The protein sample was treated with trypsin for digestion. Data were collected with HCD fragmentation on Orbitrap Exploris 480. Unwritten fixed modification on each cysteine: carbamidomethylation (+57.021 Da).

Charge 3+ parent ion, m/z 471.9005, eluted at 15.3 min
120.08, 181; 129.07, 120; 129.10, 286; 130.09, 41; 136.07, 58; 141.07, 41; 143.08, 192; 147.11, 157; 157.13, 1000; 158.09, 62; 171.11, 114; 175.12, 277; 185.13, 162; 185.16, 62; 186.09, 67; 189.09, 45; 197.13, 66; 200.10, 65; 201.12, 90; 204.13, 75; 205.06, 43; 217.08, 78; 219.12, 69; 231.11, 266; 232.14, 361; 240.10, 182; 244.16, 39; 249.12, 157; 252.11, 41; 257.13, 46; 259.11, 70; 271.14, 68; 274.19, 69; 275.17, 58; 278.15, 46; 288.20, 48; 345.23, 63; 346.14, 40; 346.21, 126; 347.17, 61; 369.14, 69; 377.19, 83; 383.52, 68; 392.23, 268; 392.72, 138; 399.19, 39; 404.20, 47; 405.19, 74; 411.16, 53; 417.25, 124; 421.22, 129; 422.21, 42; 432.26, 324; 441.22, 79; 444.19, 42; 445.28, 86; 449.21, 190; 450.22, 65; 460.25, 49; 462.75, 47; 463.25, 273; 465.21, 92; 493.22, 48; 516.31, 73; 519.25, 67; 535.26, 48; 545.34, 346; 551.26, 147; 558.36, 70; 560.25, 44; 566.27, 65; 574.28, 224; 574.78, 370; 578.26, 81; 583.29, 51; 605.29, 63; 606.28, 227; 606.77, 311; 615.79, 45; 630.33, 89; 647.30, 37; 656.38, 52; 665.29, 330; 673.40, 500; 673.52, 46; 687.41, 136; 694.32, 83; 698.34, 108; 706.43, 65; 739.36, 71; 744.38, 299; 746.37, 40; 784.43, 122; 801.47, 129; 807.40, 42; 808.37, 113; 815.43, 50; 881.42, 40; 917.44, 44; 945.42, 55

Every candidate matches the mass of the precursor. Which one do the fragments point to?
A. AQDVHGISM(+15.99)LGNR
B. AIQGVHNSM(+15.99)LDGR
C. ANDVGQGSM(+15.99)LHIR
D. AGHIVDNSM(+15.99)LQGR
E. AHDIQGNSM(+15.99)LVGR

It's B: AIQGVHNSM(+15.99)LDGR.

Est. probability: 0.99
Annotation: 157.13 a2, 158.09 y1-NH3, 175.12 y1, 185.13 b2, 232.14 y2, 347.17 y3, 404.20 b8^2, 460.25 y4, 551.26 y10^2, 606.28 y11-H2O^2, 606.77 y11-NH3^2, 694.32 y6, 807.40 b8, 808.37 y7, 881.42 y8-CH4SO, 945.42 y8